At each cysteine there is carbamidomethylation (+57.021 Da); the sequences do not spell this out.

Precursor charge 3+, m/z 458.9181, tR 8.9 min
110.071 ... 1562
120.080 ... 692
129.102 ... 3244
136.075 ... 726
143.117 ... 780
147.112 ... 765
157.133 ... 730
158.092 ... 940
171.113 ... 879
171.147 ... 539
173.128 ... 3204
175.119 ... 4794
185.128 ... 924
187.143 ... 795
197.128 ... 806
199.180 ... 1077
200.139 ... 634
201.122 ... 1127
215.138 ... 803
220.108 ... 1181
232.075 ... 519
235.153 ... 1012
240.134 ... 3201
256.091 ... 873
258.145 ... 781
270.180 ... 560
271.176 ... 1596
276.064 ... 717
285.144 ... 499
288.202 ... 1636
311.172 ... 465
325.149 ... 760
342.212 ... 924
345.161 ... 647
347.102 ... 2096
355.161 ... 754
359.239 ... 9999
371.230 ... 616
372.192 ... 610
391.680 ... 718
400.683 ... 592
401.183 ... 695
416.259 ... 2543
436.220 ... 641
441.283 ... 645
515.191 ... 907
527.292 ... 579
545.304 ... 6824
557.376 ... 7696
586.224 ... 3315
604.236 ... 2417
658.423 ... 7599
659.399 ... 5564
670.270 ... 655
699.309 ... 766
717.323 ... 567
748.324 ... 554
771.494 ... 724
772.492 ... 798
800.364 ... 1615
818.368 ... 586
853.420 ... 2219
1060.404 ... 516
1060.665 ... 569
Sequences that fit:
  EKDCALTVVALR, 99%
Bonds covered: 7 of 11; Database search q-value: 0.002; Precursor neutral mass: 1373.732 Da
Explained peaks:
internal VA-CO: 143.12
internal AL-CO: 157.13
y1-NH3: 158.09
internal VA: 171.11
internal TV-CO: 173.13
y1: 175.12
internal AL: 185.13
internal LT-CO: 187.14
internal LT-H2O: 197.13
internal TV: 201.12
internal LT: 215.14
internal CA: 232.08
b2-H2O: 240.13
b2: 258.15
internal VVA: 270.18
y2-NH3: 271.18
internal DC: 276.06
y2: 288.20
y3-NH3: 342.21
internal CAL: 345.16
internal DCA: 347.10
b3-H2O: 355.16
y3: 359.24
internal TVVA: 371.23
b7-H2O^2: 400.68
y4-NH3: 441.28
b4-H2O: 515.19
y5: 557.38
b5-H2O: 586.22
b5: 604.24
y6: 658.42
b6-H2O: 699.31
b6: 717.32
b7-H2O: 800.36
b7: 818.37

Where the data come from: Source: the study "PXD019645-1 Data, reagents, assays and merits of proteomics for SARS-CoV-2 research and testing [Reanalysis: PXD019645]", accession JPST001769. The protease here was trypsin. Instrument for these spectra: Orbitrap Fusion Lumos.